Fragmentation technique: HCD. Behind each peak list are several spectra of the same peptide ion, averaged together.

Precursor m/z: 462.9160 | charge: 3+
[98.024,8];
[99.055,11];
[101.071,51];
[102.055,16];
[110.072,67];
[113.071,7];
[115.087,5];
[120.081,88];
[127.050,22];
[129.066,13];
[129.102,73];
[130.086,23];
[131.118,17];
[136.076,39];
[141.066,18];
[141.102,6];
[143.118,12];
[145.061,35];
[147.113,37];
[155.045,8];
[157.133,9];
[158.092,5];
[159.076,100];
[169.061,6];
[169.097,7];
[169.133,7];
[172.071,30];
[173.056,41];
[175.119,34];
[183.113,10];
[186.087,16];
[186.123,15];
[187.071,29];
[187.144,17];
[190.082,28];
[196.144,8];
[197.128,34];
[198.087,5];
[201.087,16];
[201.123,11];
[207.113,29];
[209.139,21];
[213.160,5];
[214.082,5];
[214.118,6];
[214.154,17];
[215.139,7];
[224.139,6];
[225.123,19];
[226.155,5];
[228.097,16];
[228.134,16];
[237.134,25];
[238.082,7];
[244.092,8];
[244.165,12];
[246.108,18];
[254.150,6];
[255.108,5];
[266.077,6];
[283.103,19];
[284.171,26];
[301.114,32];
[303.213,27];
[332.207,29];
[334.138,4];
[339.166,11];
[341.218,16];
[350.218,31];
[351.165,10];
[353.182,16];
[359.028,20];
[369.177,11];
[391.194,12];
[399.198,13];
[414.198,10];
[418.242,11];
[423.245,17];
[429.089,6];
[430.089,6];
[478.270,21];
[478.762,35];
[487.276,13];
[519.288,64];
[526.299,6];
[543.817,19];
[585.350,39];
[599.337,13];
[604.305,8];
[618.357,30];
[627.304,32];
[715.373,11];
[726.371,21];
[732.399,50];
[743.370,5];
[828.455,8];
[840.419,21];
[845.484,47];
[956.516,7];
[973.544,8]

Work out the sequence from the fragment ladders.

Taking the precursor at m/z 462.9160 with its charge of 3+, we get a neutral mass of 1385.726 Da.

y ladder, read from the C-terminal end, beginning with water plus a proton (19.018):
y1 147.113: +128.095 = K
y2 303.213: +156.100 = R
y3 418.242: +115.029 = D
y4 519.288: +101.046 = T
y5 618.357: +99.069 = V
y6 732.399: +114.042 = N
y7 845.484: +113.085 = L/I
y8 973.544: +128.060 = Q
Between the last y ion and the whole peptide (MH+): 413.19 = a stretch that the mass alone does not identify

b ladder, read from the N-terminal end, beginning with a proton (1.007):
b2 173.056: +172.049 = a gap, perhaps D + G
b3 301.114: +128.058 = Q
b4 414.198: +113.084 = L/I

These singly charged ions give only part of the sequence: [172.049]QLQLNVTDRK. I and L are not distinguished.

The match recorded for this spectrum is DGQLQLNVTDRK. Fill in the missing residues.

172.049 = DG (calculated 172.048)
Calculated mass 1385.726 Da; observed 1385.726 Da.

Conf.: very strong, 99%
Marked peaks:
imm(Q): 101.07
y1-H2O: 129.10
y1-NH3: 130.09
a2: 145.06
y1: 147.11
b2-H2O: 155.05
b2: 173.06
b3-H2O: 283.10
b3: 301.11
y2: 303.21
b4: 414.20
y3: 418.24
y7++: 423.25
y8-H2O++: 478.27
y8-NH3++: 478.76
y8++: 487.28
y4: 519.29
y9++: 543.82
y10-NH3++: 599.34
y5: 618.36
y6-NH3: 715.37
y6: 732.40
y7-NH3: 828.46
y7: 845.48
y8-NH3: 956.52
y8: 973.54